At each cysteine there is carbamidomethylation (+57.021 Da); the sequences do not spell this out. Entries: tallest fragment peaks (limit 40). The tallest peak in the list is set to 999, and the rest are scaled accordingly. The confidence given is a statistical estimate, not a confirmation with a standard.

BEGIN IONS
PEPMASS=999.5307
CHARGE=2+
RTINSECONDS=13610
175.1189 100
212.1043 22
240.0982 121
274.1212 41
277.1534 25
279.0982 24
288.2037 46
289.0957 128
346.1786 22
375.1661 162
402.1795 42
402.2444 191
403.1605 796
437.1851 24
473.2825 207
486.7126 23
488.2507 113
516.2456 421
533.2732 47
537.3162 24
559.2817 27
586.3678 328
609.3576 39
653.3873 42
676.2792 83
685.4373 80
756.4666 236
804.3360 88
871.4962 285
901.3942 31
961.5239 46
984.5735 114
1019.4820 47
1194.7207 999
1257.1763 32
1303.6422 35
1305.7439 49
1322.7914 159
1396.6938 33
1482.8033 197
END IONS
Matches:
#1 [-17.0265]-QQYLCQPLLDAVLANIR (0.99)
Modifications: cyclisation to pyroglutamate on the N-terminus
Formula: C89H144N24O26S
Precursor mass error: +3.2 ppm
Matched intensity: 93%
Cleavages seen: 15 of 16
Protein match: Mediator of RNA polymerase II transcription subunit 15 (MED15, Q96RN5)
Location: 614-630
Species: Homo sapiens
Stretches of unproven order: Q1-Q2
Interpreted peaks: 175.1189 y1 | 212.1043 a2 | 240.0982 b2 | 274.1212 internal LC | 277.1534 internal YL | 288.2037 y2 | 289.0957 internal CQ | 375.1661 a3 | 402.1795 internal LCQ | 402.2444 y3 | 403.1605 b3 | 437.1851 internal YLC | 473.2825 y4 | 488.2507 a4 | 516.2456 b4 | 586.3678 y5 | 609.3576 internal PLLDAV | 653.3873 y12-NH3++ | 676.2792 b5 | 685.4373 y6 | 756.4666 y7 | 804.3360 b6 | 871.4962 y8 | 901.3942 b7 | 984.5735 y9 | 1194.7207 y11 | 1305.7439 y12-NH3 | 1322.7914 y12 | 1482.8033 y13

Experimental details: The sample was taken from Homo sapiens. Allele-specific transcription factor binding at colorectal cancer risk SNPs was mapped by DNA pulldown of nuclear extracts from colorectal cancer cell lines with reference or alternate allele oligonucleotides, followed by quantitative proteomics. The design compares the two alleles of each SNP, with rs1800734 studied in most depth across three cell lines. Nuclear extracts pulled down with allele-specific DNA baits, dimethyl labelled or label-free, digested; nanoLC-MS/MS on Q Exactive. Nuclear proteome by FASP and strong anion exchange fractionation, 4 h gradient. Sample conditions: strain: LoVo. Proteins were subjected to digestion with trypsin. The method of fragmentation was HCD.